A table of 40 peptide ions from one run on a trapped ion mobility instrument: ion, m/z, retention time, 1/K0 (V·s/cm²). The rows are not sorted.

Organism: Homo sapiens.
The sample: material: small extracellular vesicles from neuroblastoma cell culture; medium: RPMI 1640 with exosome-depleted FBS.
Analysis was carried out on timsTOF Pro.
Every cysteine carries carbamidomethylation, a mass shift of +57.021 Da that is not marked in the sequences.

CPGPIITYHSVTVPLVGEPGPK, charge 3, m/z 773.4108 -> 1/K0 0.969, RT 39.6 min
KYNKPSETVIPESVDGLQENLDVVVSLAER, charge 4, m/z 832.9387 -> 1/K0 1.015, RT 51.6 min
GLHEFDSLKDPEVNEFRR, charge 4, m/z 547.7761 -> 1/K0 0.836, RT 27.2 min
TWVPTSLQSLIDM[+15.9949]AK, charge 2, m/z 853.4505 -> 1/K0 1.086, RT 51.1 min
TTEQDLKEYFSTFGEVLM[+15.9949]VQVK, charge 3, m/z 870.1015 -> 1/K0 1.097, RT 54.5 min
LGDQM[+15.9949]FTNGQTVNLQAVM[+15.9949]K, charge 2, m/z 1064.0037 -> 1/K0 1.180, RT 31.8 min
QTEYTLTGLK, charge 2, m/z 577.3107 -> 1/K0 0.906, RT 25.4 min
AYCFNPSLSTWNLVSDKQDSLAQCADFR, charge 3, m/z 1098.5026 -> 1/K0 1.060, RT 46.3 min
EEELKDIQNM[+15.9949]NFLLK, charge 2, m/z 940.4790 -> 1/K0 1.189, RT 34.7 min
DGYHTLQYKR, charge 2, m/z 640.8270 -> 1/K0 0.946, RT 33.5 min
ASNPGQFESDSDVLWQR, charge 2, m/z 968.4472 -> 1/K0 1.134, RT 34.8 min
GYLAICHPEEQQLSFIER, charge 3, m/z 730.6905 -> 1/K0 0.893, RT 37.1 min
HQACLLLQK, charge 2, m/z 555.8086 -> 1/K0 0.903, RT 15.7 min
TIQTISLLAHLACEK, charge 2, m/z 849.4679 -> 1/K0 1.155, RT 42.5 min
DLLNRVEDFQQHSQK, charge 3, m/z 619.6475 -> 1/K0 0.880, RT 27.5 min
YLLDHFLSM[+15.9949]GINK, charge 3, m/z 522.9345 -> 1/K0 0.786, RT 40.3 min
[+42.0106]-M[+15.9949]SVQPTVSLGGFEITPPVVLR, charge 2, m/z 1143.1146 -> 1/K0 1.226, RT 57.9 min
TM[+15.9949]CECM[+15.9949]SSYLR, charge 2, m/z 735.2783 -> 1/K0 0.977, RT 14.8 min
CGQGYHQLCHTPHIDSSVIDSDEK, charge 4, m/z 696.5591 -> 1/K0 0.919, RT 21.6 min
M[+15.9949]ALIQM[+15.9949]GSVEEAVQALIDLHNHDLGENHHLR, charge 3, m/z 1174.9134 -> 1/K0 1.177, RT 46.3 min
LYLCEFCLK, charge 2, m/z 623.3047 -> 1/K0 0.942, RT 40.2 min
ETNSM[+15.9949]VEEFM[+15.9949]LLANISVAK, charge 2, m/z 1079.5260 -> 1/K0 1.202, RT 48.7 min
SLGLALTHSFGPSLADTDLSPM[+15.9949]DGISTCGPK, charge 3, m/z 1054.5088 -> 1/K0 1.051, RT 45.1 min
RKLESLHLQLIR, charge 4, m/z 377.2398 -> 1/K0 0.735, RT 22.8 min
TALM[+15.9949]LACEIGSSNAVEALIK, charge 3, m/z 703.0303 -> 1/K0 0.960, RT 50.0 min
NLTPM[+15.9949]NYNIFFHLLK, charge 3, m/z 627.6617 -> 1/K0 0.886, RT 48.8 min
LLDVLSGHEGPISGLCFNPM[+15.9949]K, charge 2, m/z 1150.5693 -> 1/K0 1.298, RT 44.4 min
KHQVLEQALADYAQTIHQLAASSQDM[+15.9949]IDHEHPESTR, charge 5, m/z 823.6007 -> 1/K0 1.050, RT 44.2 min
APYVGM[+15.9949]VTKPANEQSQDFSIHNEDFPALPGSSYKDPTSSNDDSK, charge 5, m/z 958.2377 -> 1/K0 1.049, RT 34.3 min
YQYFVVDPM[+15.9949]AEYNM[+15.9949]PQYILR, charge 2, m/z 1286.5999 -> 1/K0 1.296, RT 46.4 min
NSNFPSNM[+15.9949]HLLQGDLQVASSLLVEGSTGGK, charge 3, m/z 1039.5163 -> 1/K0 1.214, RT 49.0 min
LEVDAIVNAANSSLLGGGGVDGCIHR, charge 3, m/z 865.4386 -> 1/K0 1.079, RT 46.5 min
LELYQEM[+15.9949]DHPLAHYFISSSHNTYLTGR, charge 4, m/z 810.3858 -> 1/K0 1.023, RT 35.8 min
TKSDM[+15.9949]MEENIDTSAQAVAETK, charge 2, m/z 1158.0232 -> 1/K0 1.241, RT 24.5 min
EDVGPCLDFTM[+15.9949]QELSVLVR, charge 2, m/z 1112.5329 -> 1/K0 1.227, RT 52.7 min
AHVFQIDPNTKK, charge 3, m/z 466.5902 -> 1/K0 0.776, RT 14.0 min
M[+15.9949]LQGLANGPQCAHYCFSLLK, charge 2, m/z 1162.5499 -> 1/K0 1.277, RT 37.5 min
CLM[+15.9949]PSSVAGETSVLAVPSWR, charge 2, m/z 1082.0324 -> 1/K0 1.214, RT 43.5 min
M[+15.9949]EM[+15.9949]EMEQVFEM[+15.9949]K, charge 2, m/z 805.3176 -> 1/K0 1.038, RT 27.1 min
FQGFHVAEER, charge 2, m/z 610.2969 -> 1/K0 0.935, RT 19.4 min